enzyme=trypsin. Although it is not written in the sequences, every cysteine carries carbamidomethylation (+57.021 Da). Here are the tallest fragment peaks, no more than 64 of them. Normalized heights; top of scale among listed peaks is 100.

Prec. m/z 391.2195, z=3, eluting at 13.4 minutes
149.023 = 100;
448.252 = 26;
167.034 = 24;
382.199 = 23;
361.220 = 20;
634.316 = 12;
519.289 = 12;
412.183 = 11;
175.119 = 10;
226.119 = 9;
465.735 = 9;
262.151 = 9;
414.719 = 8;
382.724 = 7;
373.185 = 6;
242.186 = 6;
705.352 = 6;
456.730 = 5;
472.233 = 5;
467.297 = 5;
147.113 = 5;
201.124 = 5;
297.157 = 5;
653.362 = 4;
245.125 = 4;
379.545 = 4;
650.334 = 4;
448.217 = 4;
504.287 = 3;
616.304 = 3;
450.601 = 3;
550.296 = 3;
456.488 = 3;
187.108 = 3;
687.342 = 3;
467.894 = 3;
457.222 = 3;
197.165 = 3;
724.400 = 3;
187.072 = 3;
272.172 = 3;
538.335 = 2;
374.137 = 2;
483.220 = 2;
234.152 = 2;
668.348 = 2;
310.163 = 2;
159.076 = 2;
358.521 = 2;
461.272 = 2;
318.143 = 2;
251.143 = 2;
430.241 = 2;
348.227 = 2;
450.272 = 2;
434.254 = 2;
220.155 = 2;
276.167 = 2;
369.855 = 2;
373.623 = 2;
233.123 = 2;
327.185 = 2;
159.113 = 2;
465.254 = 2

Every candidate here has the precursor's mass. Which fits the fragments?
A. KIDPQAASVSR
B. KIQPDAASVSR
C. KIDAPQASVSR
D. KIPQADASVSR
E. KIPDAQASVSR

The answer is D, KIPQADASVSR.

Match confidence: confident, 99%
Labelled peaks: 175.12 (y1); 262.15 (y2); 361.22 (y3); 448.25 (y4); 519.29 (y5); 634.32 (y6); 705.35 (y7); 465.74 (y9++); 242.19 (b2); 467.30 (b4); 234.15 (b4++); 538.34 (b5); 653.36 (b6); 327.19 (b6++); 724.40 (b7); 245.13 (y2-NH3); 430.24 (y4-H2O); 251.14 (y5-H2O++); 616.30 (y6-H2O); 687.34 (y7-H2O); 456.73 (y9-H2O++); 457.22 (y9-NH3++); 450.27 (b4-NH3); 297.16 (PQA internal); 412.18 (PQAD internal); 483.22 (PQADA internal)